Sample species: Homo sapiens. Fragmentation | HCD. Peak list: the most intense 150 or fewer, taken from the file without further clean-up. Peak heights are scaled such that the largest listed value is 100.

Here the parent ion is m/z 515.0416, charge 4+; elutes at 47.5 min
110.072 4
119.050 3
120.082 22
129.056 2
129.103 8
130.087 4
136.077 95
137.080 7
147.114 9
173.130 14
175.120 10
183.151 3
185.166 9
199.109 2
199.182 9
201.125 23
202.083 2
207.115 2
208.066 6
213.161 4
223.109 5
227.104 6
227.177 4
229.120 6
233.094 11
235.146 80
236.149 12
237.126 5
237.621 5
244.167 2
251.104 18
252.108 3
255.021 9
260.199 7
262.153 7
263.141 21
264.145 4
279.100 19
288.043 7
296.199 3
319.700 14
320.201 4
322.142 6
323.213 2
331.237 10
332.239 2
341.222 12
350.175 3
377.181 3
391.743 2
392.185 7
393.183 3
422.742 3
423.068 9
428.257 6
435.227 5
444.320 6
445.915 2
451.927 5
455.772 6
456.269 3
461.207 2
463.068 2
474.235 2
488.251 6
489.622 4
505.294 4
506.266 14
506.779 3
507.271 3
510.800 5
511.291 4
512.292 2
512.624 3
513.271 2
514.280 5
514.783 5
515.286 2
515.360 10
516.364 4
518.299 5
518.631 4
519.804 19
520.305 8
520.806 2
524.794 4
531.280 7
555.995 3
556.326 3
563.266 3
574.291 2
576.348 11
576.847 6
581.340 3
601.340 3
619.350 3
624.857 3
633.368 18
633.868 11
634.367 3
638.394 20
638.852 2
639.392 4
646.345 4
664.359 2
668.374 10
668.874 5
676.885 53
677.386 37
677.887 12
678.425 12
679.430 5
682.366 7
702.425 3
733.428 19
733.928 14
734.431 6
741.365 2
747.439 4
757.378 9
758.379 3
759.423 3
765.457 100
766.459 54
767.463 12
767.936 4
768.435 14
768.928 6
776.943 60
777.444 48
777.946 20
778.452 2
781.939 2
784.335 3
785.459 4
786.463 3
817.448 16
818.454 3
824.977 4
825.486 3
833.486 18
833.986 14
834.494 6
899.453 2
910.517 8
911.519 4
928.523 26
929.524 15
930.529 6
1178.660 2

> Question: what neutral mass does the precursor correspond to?
2056.137 Da; that is (m/z − 1.00728) times 4.

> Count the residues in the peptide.
The peptide is 17 residues long.

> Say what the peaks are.
175.120 (y1 +R) | 323.213 (y5²⁺) | 391.743 (y6²⁺ +H) | 455.772 (y7²⁺ +Q) | 519.804 (y8²⁺ +Q) | 576.348 (y9²⁺ +I) | 633.368 (y10²⁺ +N) | 676.885 (y11²⁺ +S) | 733.428 (y12²⁺ +L) | 776.943 (y13²⁺ +S) | 518.299 (y13³⁺) | 833.486 (y14²⁺ +L) | 555.995 (y14³⁺) | 279.100 (b2 +YD) | 392.185 (b3 +I) | 765.457 (y6-NH3) | 510.800 (y8-H2O²⁺) | 511.291 (y8-NH3²⁺) | 624.857 (y10-NH3²⁺) | 668.374 (y11-NH3²⁺) | 767.936 (y13-H2O²⁺) | 768.435 (y13-NH3²⁺) | 824.977 (y14-NH3²⁺) | 574.291 (b5-H2O) | 251.104 (a2) | 173.130 (int. LS-CO) | 199.182 (int. IL-CO) | 201.125 (int. LS) | 202.083 (int. SN) | 227.177 (int. IL) | 229.120 (int. DI) | 428.257 (int. LSNI) | 507.271 (int. IQQH) | 110.072 (immonium H) | 136.077 (immonium Y) | 137.080 (immonium Y+i) | 252.108 (a2+i) | 456.269 (y7²⁺+i) | 518.631 (y13³⁺+i) | 520.305 (y8²⁺+i) | 520.806 (y8²⁺+2i) | 556.326 (y14³⁺+i) | 576.847 (y9²⁺+i) | 633.868 (y10²⁺+i) | 634.367 (y10²⁺+2i) | 668.874 (y11-NH3²⁺+i) | 677.386 (y11²⁺+i) | 677.887 (y11²⁺+2i) | 733.928 (y12²⁺+i) | 734.431 (y12²⁺+2i) | 766.459 (y6-NH3+i) | 767.463 (y6-NH3+2i) | 777.444 (y13²⁺+i) | 777.946 (y13²⁺+2i) | 778.452 (y13²⁺+3i) | 825.486 (y14-NH3²⁺+i) | 833.986 (y14²⁺+i) | 834.494 (y14²⁺+2i)

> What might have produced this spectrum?
YDILSLSNIQQHSVRKR
Estimated confidence: 0.99
Not ruled out: none in contention